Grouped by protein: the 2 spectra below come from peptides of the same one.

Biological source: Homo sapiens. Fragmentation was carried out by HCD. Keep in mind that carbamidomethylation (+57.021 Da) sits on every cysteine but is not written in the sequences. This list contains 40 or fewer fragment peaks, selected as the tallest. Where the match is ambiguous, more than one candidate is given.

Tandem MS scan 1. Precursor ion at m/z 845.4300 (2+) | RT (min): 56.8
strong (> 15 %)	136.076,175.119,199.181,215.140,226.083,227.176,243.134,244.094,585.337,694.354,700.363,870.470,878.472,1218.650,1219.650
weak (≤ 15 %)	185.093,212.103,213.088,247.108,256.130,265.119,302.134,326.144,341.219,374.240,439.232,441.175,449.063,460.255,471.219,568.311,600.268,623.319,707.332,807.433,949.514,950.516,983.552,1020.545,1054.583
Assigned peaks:
374.240	y3 +NIK
585.337	y5 +PN
700.363	y6 +D
870.470	y8 +GI
983.552	y9 +L
1054.583	y10 +A
243.134	b2 +EL
707.332	b6
568.311	y5-17
215.140	a2
185.093	internal-DP-28
212.103	internal-PN
213.088	internal-DP
247.108	internal-YT-18
265.119	internal-YT
302.134	internal-TEA
326.144	internal-PNN
439.232	internal-PNNI
441.175	internal-DPNN
136.076	imm(Y)
Peptide call: ELYTEALGIDPNNIK
Probability correct: 90%

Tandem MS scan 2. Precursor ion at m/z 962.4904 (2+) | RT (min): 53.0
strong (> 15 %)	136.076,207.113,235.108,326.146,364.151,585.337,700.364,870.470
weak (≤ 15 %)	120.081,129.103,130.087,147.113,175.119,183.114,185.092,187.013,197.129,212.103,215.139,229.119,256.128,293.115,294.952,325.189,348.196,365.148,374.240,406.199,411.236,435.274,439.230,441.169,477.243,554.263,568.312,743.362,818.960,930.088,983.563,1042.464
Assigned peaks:
147.113	y1 +K
374.240	y3 +NI
585.337	y5 +PN
700.364	y6 +D
870.470	y8 +GI
983.563	y9 +L
235.108	b2 +AY
364.151	b3 +E
129.103	y1-18
130.087	y1-17
568.312	y5-17
207.113	a2
212.103	internal-PN
229.119	internal-ID
293.115	internal-YE
326.146	internal-PNN
406.199	internal-YEL
439.230	internal-PNNI
136.076	imm(Y)
Peptide call: AYELYTEALGIDPNNIK
Probability correct: 99%

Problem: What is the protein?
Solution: DnaJ homolog subfamily C member 7 (DNAJC7, Q99615).

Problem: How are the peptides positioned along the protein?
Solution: AYELYTEALGIDPNNIK (275-291), ELYTEALGIDPNNIK (277-291).

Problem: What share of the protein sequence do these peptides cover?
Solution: 17 out of 494 residues (3%).